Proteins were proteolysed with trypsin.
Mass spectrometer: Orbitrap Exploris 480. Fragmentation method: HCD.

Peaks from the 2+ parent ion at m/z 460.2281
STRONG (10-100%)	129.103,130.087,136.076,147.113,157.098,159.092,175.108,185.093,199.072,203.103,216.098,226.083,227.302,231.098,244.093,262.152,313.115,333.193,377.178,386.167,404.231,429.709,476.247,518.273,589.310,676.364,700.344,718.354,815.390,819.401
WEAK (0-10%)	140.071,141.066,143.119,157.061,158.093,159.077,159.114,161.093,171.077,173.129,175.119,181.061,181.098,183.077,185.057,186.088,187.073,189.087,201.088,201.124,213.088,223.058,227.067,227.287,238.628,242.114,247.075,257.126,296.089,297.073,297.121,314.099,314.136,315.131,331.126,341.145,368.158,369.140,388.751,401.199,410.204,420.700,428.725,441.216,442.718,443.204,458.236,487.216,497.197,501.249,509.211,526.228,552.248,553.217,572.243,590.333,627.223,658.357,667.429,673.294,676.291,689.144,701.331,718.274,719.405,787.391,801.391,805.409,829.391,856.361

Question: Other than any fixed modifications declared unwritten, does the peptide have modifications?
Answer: Negative.

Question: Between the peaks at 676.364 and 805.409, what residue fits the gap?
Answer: A gap of 129.045 fits glutamate (E), residue mass 129.043.

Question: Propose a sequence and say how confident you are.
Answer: NESIVDSR [99%]

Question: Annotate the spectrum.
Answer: y1-NH3 158.093, y1 175.119, a2 216.098, b2-H2O 226.083, b2-NH3 227.067, y4++ 238.628, b2 244.093, y2 262.152, b3-H2O 313.115, b3-NH3 314.099, b3 331.126, y3 377.178, y4-H2O 458.236, y4 476.247, y6-H2O 658.357, y6 676.364, y7-H2O 787.391, y7 805.409